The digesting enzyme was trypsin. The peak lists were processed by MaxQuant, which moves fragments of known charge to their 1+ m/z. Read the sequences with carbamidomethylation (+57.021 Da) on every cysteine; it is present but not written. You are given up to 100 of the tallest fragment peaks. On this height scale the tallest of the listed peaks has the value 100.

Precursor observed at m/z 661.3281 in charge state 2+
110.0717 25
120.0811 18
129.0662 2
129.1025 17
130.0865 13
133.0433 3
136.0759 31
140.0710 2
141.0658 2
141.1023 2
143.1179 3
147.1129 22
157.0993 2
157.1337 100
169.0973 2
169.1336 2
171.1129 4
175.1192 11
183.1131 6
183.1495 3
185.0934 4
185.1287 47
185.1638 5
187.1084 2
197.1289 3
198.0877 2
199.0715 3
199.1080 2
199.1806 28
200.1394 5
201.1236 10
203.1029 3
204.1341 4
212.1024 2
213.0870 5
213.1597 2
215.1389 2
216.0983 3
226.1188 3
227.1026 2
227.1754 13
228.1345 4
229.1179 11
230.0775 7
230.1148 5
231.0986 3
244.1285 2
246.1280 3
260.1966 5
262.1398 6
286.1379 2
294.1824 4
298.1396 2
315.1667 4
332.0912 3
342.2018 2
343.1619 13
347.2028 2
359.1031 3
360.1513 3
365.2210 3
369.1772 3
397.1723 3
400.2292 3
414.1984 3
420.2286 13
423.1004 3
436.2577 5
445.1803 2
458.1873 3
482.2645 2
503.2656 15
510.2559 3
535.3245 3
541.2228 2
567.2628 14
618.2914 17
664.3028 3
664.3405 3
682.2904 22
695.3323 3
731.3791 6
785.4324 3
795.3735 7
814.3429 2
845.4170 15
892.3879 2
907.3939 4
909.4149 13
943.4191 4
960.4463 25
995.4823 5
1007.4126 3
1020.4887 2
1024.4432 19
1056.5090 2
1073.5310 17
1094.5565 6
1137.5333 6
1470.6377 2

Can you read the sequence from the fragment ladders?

The precursor, m/z 661.3281 with charge state 2+, has neutral mass 1320.642 Da.

y fragments, read from the C-terminus, starting with one water and one proton (19.018):
y1 147.1129: +128.0951 = K
y2 260.1966: +113.0837 = L/I
y3 420.2286: +160.0320 = C(+57.02)
y4 567.2628: +147.0342 = M(+15.99)
y5 682.2904: +115.0276 = D
y6 795.3735: +113.0831 = L/I
y7 909.4149: +114.0414 = N
y8 1024.4432: +115.0283 = D
y9 1137.5333: +113.0901 = L/I
Delta mass, final y ion to intact peptide (MH+): 184.12 = a gap consistent with A + L/I

Combined: [gap 184.12]LDNLDM(ox)CLK. These steps give only the mass of each gap. Mass does not tell L from I, so L stands for either.

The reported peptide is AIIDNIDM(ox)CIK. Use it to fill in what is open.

184.12: AI, 184.121 by calculation
The whole peptide comes to 1320.642 Da, against 1320.642 measured.

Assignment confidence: 99%
Assignments: {"129.1025": "y1-18", "130.0865": "y1-17", "133.0433": "C(cam) immonium", "147.1129": "y1", "157.1337": "a2", "185.1287": "b2", "260.1966": "y2", "342.2018": "IID internal", "343.1619": "IDN internal", "420.2286": "y3", "423.1004": "DM(ox)C internal", "458.1873": "DNID internal", "503.2656": "y4-64", "510.2559": "b5-17", "567.2628": "y4", "618.2914": "y5-64", "682.2904": "y5", "731.3791": "y6-64", "795.3735": "y6", "845.4170": "y7-64", "892.3879": "y7-17", "909.4149": "y7", "960.4463": "y8-64", "1007.4126": "y8-17", "1024.4432": "y8", "1073.5310": "y9-64", "1137.5333": "y9"}